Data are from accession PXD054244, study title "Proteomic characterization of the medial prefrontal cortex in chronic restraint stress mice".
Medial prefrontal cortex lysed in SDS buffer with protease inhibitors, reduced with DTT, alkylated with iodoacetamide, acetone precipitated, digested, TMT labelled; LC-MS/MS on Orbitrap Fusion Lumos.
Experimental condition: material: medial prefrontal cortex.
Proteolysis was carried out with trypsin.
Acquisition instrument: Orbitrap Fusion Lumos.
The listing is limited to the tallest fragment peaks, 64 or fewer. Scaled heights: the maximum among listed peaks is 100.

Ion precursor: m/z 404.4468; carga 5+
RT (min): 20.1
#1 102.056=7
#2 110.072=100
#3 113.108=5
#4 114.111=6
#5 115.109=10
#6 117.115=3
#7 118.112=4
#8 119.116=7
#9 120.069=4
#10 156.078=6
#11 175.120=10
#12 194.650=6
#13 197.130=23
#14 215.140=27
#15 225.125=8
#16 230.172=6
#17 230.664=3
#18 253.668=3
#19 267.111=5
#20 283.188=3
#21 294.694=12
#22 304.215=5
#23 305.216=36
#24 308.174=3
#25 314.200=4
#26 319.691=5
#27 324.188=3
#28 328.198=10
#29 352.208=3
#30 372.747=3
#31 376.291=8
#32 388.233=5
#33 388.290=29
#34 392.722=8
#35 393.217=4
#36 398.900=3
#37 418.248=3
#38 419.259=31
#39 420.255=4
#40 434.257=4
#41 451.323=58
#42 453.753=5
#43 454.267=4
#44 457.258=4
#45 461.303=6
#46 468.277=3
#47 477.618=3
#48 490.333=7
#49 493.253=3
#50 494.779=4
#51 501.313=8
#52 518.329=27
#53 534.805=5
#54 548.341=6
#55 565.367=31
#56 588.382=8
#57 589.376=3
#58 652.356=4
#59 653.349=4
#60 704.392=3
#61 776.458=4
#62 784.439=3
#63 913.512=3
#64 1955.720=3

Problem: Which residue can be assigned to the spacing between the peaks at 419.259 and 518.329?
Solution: The residue matching the gap of 99.070 is valine (V), residue mass 99.068.

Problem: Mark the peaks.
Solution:
102.056	immonium E
110.072	immonium H
267.111	int. HE
294.694	y2 2+
305.216	cleaved tag
328.198	b3 2+
352.208	y3 2+
392.722	b4 2+
419.259	b1
451.323	y1
477.618	b7 3+
490.333	a2
518.329	b2
548.341	int. K[TMTpro]D
588.382	y2
776.458	int. EVK[TMTpro]D
784.439	b4

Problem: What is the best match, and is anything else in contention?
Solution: [TMTpro]-NVHEVK[TMTpro]DHK[TMTpro] (confidence 99%)